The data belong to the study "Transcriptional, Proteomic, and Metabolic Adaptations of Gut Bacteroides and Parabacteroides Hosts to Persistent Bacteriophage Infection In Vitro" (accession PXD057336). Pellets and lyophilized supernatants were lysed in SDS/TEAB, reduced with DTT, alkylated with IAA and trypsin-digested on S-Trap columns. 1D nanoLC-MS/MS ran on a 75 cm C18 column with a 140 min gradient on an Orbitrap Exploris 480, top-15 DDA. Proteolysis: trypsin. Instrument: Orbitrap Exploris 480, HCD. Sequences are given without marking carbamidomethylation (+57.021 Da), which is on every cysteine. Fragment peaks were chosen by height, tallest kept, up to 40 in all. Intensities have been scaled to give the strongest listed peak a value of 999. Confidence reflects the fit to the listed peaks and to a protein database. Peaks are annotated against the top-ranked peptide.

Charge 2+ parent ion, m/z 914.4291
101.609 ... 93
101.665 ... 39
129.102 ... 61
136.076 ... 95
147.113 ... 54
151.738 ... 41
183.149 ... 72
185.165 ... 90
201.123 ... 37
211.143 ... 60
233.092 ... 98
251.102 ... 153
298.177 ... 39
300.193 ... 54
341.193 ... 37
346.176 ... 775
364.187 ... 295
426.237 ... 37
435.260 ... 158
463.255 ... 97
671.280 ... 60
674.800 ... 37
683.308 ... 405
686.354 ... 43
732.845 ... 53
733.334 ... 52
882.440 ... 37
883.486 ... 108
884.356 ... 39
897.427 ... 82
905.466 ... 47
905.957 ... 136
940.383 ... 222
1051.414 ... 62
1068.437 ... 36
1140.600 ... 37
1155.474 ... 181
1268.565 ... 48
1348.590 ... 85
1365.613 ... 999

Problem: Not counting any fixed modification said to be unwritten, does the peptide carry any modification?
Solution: Nope.

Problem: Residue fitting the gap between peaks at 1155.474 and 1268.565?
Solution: Difference 113.091, in line with leucine or isoleucine (L/I) (residue mass 113.084).

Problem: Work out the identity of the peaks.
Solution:
m/z 147.113: y1
m/z 671.280: y5
m/z 940.383: y8
m/z 1068.437: y9
m/z 1155.474: y10
m/z 1268.565: y11
m/z 1365.613: y12
m/z 683.308: y12++
m/z 732.845: y13++
m/z 251.102: b2
m/z 364.187: b3
m/z 463.255: b4
m/z 129.102: y1-H2O
m/z 1051.414: y9-NH3
m/z 1348.590: y12-NH3
m/z 674.800: y12-NH3++
m/z 233.092: b2-H2O
m/z 346.176: b3-H2O
m/z 435.260: a4
m/z 183.149: int. PL-CO
m/z 201.123: int. SL
m/z 211.143: int. PL
m/z 298.177: int. PLS
m/z 300.193: int. SLV
m/z 426.237: int. PLSQ
m/z 136.076: immonium Y

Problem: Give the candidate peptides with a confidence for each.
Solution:
* YSLVPLSQGPDNSCYK	firm